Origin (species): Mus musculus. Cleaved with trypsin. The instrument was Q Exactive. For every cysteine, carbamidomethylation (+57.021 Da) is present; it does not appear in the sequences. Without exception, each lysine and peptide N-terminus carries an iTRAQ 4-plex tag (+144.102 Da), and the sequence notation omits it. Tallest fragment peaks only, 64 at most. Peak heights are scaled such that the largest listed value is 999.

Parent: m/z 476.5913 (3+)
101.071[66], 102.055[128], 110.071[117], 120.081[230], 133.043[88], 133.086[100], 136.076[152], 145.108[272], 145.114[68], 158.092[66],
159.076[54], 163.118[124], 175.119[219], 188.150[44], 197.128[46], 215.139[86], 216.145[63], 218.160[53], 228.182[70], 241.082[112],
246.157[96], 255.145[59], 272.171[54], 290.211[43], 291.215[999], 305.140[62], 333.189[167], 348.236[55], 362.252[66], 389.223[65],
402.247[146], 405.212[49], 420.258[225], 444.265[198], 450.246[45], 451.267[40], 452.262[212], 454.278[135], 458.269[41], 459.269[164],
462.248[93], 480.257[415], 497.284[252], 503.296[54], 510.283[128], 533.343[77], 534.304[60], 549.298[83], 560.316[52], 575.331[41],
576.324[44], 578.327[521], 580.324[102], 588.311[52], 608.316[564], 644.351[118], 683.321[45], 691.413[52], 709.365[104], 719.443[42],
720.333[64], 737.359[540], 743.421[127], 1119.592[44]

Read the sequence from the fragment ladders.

Precursor: m/z 476.5913; charge: 3+; neutral mass: 1426.752 Da.

y series from the C-terminal end, starting value H2O + H+ (19.018):
y1 291.215: +272.197 = K(+144.10)
y2 420.258: +129.043 = E
y4 578.327: +158.069 = perhaps A + S, or G + T (order unknown)
y5 691.413: +113.086 = L/I
How far from the last y ion to MH+? 736.35 = a gap, left open

Here is the b series, read from the N-terminus and starting from a proton (1.007):
b1 246.157: +245.150 = T with the terminal +144.10
b2 333.189: +87.032 = S
b3 480.257: +147.068 = F
b4 608.316: +128.059 = Q
b5 737.359: +129.043 = E

Together the steps give TSFQEL<158.069>EK, with each open stretch written as its mass. Any L could be I.

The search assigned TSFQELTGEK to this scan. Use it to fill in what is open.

- TG: calculated 158.069, observed 158.069
Calculated mass 1426.755 Da; observed 1426.752 Da.

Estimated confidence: 0.99
Marked peaks:
291.215 → y1
420.258 → y2
578.327 → y4
691.413 → y5
246.157 → b1
333.189 → b2
480.257 → b3
608.316 → b4
737.359 → b5
402.247 → y2-H2O
459.269 → y3-H2O
560.316 → y4-H2O
462.248 → b3-H2O
720.333 → b5-NH3
218.160 → a1
452.262 → a3
580.324 → a4
709.365 → a5
159.076 → internal TG
197.128 → internal LT-H2O
215.139 → internal LT
101.071 → Imm-Q
102.055 → Imm-E
120.081 → Imm-F
145.108 → cleaved tag